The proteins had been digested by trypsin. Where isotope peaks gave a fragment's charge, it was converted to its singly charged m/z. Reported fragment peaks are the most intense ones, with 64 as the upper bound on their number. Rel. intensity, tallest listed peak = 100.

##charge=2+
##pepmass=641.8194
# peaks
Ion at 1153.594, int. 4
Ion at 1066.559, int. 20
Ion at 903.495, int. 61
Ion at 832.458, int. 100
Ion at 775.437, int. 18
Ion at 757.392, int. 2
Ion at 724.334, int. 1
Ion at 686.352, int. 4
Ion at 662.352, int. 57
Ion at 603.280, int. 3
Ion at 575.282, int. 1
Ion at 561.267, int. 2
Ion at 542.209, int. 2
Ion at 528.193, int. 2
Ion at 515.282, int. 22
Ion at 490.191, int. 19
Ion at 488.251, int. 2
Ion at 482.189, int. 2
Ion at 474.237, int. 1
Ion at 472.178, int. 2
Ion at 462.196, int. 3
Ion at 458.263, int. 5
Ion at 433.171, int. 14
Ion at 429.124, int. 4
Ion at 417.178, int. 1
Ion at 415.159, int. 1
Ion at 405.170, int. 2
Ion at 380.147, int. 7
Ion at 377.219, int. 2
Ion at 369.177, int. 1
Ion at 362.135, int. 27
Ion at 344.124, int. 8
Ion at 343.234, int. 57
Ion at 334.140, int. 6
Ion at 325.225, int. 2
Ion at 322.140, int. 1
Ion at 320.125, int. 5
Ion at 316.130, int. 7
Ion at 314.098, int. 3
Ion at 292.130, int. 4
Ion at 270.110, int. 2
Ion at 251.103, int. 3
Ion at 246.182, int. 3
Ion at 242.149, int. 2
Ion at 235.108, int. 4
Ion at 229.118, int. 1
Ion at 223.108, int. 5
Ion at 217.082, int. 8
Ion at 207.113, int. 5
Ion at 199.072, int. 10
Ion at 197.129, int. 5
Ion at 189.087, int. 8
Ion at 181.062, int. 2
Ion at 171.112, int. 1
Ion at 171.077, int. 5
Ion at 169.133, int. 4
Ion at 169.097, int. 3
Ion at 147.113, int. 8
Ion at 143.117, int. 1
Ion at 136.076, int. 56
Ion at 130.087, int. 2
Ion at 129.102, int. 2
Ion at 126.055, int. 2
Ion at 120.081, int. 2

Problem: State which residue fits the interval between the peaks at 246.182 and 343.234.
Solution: The gap comes to 97.052. The residue that fits is proline (P), residue mass 97.053.

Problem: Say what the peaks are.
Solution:
- y1, 147.11
- y2, 246.18
- y3, 343.23
- y4, 458.26
- y5, 515.28
- y6, 662.35
- y7, 775.44
- y8, 832.46
- y9, 903.50
- y10, 1066.56
- y11, 1153.59
- b2, 217.08
- b3, 380.15
- y1-H2O, 129.10
- y1-NH3, 130.09
- y3-H2O, 325.23
- b2-H2O, 199.07
- b3-H2O, 362.14
- b4-H2O, 433.17
- b5-H2O, 490.19
- b6-H2O, 603.28
- a2, 189.09
- int. GL-CO, 143.12
- int. PV-CO, 169.13
- int. GL, 171.11
- int. PV, 197.13
- int. YA-CO, 207.11
- int. SY-CO, 223.11
- int. YA, 235.11
- int. AGL, 242.15
- int. SY, 251.10
- int. GDP, 270.11
- int. YAG, 292.13
- int. FGD, 320.13
- int. SYA, 322.14
- int. GDPV, 369.18
- int. FGDP, 417.18
- immonium F, 120.08
- immonium Y, 136.08

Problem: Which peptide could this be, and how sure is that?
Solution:
1. ESYAGLFGDPVK, probability 99%

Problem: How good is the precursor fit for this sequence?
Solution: The theoretical m/z is 641.8193, which gives an error of +0.1 ppm.

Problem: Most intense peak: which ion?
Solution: The peak at m/z 832.458 is the ion y8, which here means the last 8 residues (GLFGDPVK), charge 1+.